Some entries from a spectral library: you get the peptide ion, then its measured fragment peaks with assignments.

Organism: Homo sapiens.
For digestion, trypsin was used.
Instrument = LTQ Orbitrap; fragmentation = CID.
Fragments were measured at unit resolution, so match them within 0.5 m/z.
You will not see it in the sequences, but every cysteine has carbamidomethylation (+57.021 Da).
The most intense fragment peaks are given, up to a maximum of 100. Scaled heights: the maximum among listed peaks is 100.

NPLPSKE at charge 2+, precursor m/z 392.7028
129.16 [1.62]
130.22 [1.09]
147.33 [1.13]
148.06 [3.12] (y1)
159.19 [1.78]
183.20 [1.35]
195.11 [6.26] (b2-17)
196.02 [1.14]
211.20 [1.83]
212.12 [11.29] (b2)
213.10 [1.18]
249.26 [2.00]
263.24 [1.78]
264.34 [1.04]
266.30 [1.02]
270.26 [1.38]
276.31 [1.40]
280.30 [1.61]
287.30 [7.90] (y5^2)
291.31 [4.48]
297.29 [2.17] (a3)
307.31 [4.73] (b3-18)
308.34 [14.05] (b3-17)
310.44 [1.57]
311.33 [1.50]
313.41 [4.00]
325.35 [26.73] (b3)
326.44 [1.93]
335.81 [22.27] (y6^2)
339.35 [1.80]
340.84 [1.71]
344.53 [1.30]
346.05 [2.34]
347.17 [2.18]
350.88 [1.20]
353.67 [1.10]
354.81 [43.99]
357.58 [1.95]
359.26 [1.80]
361.80 [2.09]
362.46 [1.41]
363.41 [5.26]
366.55 [4.63]
367.34 [2.66]
402.53 [1.07]
406.75 [1.49]
408.36 [2.96]
412.86 [2.30]
414.08 [1.09]
419.82 [1.13]
421.78 [2.16]
424.20 [6.78]
428.79 [11.28]
432.36 [1.54]
434.39 [1.27]
442.44 [4.71]
443.64 [1.07]
444.56 [1.32]
448.67 [1.49]
452.89 [4.50]
454.52 [1.73]
457.20 [2.25]
458.16 [1.41]
458.93 [1.40]
460.33 [100.00] (y4)
464.56 [5.75]
468.88 [7.67]
470.16 [1.43]
474.39 [1.53]
477.43 [1.07]
481.86 [1.02]
487.90 [3.43]
503.30 [2.64]
509.20 [9.42] (b5)
520.96 [1.03]
528.52 [1.47]
539.40 [1.13]
542.06 [1.04]
555.18 [1.47]
556.66 [1.30]
573.38 [11.22] (y5)
585.32 [1.46]
603.37 [1.34]
620.71 [1.71]
621.87 [1.06]
637.62 [1.48]
Estimated confidence: very high

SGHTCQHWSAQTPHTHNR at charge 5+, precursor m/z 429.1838
208.93 [3.59]
235.23 [2.23]
254.41 [1.31]
255.21 [1.68]
263.37 [1.56]
264.26 [2.39]
282.27 [2.04] (b3)
289.30 [1.69]
315.12 [1.54]
316.91 [1.26]
318.98 [13.27]
323.74 [7.92]
324.41 [1.91]
325.10 [3.02]
332.72 [6.86]
333.35 [1.37]
335.25 [3.96]
337.59 [1.37]
341.15 [100.00]
346.10 [2.71]
351.95 [4.73]
355.57 [4.23]
356.49 [1.68]
358.46 [1.19]
359.22 [3.19]
360.10 [1.55]
361.11 [1.57]
372.40 [11.33]
381.42 [21.96] (y6^2)
383.67 [1.73]
384.61 [1.71]
385.72 [2.06]
386.49 [3.75]
387.60 [1.32]
390.13 [6.94]
390.77 [3.77]
391.86 [2.17]
392.99 [15.89]
393.62 [10.72]
395.98 [2.67]
396.97 [18.10]
397.71 [1.35]
398.62 [2.13]
400.63 [9.81]
401.72 [2.38]
403.64 [1.28]
404.81 [4.64]
434.14 [1.99]
440.40 [3.49]
446.05 [3.54]
450.65 [1.48]
452.72 [2.61]
455.52 [3.68]
457.32 [4.70]
461.65 [3.99]
463.57 [1.23]
464.46 [3.88]
466.14 [2.70]
467.76 [1.59]
469.05 [1.90]
478.16 [6.76]
479.20 [2.08]
481.13 [1.23]
483.65 [1.67]
487.04 [9.62]
487.83 [1.49]
495.18 [1.56]
495.90 [5.59]
500.47 [1.38]
501.30 [4.56]
505.96 [5.31]
509.28 [1.41]
510.23 [5.89]
513.81 [2.42]
514.48 [4.18]
516.55 [1.91]
518.99 [2.65]
522.38 [5.28]
523.23 [1.40]
527.34 [3.96] (y4)
528.21 [4.95]
531.30 [2.15]
532.30 [8.15] (b9-18^2)
533.56 [1.82]
541.39 [10.38] (b9^2)
542.29 [1.24]
557.33 [2.15]
561.40 [3.99]
566.47 [2.70]
567.78 [8.97] (b10-18^2)
574.87 [2.88]
576.14 [1.91]
576.90 [14.79] (b10^2)
585.31 [5.48]
585.94 [1.98]
615.32 [1.32]
626.92 [1.23]
640.98 [9.17] (b11^2)
660.99 [1.65]
671.47 [1.66]
Estimated confidence: very high